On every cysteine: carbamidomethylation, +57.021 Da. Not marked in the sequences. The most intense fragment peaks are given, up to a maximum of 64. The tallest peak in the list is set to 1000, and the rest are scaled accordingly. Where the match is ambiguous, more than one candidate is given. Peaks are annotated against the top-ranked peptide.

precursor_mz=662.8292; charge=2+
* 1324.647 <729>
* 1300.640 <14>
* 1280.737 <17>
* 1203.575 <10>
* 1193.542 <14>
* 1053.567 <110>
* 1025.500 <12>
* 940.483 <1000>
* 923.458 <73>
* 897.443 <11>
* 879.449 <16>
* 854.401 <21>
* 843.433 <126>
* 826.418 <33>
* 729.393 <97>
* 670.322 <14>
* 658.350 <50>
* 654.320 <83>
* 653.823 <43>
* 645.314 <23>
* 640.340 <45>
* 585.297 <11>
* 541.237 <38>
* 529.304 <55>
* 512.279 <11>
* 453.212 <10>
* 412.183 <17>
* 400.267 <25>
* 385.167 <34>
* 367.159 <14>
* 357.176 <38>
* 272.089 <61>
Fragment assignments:
y3 +KPR	400.267
y4 +E	529.304
y5 +E	658.350
y6 +A	729.393
y7 +N	843.433
y8 +P	940.483
y9 +L	1053.567
b2 +(+27.99)-QD	272.089
b3 +L	385.167
y4-NH3	512.279
y5-H2O	640.340
y7-NH3	826.418
y8-NH3	923.458
b3-H2O	367.159
a3	357.176
p-H2O++	653.823
p-NH3++	654.320
p	1324.647
PNAE internal	412.183
What it could be: {"(+27.99)-QDLPNAEEKPR": "85%", "anything else": "15%"}
Mods: formylation on the N-terminus
Error: +1.5 ppm
Residues whose order the peaks leave open: Q1-D2, K9-R11

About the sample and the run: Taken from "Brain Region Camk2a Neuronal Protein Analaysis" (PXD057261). Sampled organism(s): Mus musculus. Conditions of this sample: extract: BONCAT-labelled protein enrichment (DBCO beads). The proteins had been digested by trypsin. MS used: timsTOF Pro.